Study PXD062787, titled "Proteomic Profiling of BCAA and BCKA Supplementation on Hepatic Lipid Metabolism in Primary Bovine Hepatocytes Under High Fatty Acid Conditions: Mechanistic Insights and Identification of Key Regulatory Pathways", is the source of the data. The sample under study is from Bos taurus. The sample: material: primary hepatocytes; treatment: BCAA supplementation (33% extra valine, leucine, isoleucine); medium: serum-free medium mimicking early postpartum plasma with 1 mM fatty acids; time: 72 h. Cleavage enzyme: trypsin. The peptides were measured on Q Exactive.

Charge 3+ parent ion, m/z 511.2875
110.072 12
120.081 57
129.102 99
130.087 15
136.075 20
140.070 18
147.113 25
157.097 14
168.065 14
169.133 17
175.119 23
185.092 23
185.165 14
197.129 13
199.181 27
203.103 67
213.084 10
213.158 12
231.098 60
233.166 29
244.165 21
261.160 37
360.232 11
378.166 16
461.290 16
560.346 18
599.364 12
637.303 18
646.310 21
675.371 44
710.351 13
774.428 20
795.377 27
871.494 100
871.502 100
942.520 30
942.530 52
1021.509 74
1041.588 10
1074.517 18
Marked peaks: y1 +R = 175.119, y4 +ASK = 461.290, y5 +V = 560.346, y6 +D = 675.371, y8 +PV = 871.502, y9 +A = 942.530, y10 +V = 1041.588, b2 +TE = 231.098, b3 +F = 378.166, b2-H2O = 213.084, a2 = 203.103, F immonium = 120.081
Best match: TEFLVAPVDVASKR, 99%
Chemical formula: C69H114N18O21
Precursor error: +0.1 ppm
Matched intensity: 39%